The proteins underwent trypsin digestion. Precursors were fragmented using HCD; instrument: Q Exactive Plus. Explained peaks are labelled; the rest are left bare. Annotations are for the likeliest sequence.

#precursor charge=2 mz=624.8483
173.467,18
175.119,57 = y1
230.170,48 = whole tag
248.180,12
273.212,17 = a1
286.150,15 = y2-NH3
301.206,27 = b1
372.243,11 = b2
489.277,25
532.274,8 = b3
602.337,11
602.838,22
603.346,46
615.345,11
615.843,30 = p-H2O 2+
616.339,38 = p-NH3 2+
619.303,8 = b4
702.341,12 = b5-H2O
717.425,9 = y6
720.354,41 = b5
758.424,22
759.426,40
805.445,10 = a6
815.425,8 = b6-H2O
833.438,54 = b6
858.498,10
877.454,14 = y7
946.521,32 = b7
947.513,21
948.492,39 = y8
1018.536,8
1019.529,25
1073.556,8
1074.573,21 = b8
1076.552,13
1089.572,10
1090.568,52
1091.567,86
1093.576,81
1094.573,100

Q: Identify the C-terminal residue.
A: Arginine (R).

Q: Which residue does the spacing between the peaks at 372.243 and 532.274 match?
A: Measured gap 160.031 versus residue mass 160.031: a match to cysteine (C) with carbamidomethylation.

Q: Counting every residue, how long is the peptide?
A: Residue count: 9.

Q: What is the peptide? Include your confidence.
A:
- [+229.1629]-AAC[+57.0215]STLLQR [firm]

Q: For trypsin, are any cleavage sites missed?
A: Zero missed sites.

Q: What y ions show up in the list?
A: y1, y6, y7 and y8.

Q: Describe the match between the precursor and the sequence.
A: The mass error is -3.1 ppm, as the calculated m/z is 624.8502.